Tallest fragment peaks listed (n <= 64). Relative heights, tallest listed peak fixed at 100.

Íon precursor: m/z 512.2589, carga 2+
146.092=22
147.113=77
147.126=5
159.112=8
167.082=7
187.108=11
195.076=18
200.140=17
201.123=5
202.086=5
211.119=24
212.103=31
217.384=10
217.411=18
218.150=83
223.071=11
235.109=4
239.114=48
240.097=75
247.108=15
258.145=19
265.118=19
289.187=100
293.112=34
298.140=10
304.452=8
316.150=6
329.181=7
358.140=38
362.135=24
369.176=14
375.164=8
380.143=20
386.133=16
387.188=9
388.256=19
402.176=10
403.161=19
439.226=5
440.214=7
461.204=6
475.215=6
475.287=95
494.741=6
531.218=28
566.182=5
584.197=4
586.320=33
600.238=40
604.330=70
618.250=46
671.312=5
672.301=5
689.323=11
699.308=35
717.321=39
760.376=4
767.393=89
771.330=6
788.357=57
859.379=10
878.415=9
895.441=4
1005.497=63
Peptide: QQYESVAAK (very strong, 99%)
Formula: C44H70N12O16
Calculated monoisotopic mass: 1022.5033 Da
Share of listed intensity explained: 69%
Cleavages seen: 7 of 8
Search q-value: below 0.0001
Measured neutral mass: 1022.503 Da
Order not fixed by the main ion series: none
Peak annotations: 147.113 is y1, 159.112 is internal-SV-CO, 187.108 is internal-SV, 200.140 is y2-H2O, 201.123 is y2-NH3, 218.150 is y2, 239.114 is b2-H2O, 240.097 is b2-NH3, 258.145 is internal-SVA, 265.118 is internal-YE-CO, 289.187 is y3, 293.112 is internal-YE, 298.140 is internal-ESV-H2O, 316.150 is internal-ESV, 329.181 is internal-SVAA, 362.135 is internal-YES-H2O, 380.143 is internal-YES, 387.188 is internal-ESVA, 388.256 is y4, 402.176 is b3-H2O, 403.161 is b3-NH3, 439.226 is y8-H2O^2+, 475.287 is y5, 531.218 is b4-H2O, 586.320 is y6-H2O, 604.330 is y6, 618.250 is b5-H2O, 717.321 is b6-H2O, 767.393 is y7, 788.357 is b7-H2O

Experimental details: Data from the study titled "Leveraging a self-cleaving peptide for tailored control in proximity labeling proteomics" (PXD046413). The biological source of the sample is Homo sapiens. Sample conditions: material: cells; extract: streptavidin pull-down of biotinylated proteins. Proteins were proteolysed with trypsin. Data were collected on Q Exactive HF. Peaks come from MaxQuant's processed lists, in which most multiply charged fragments are given as 1+.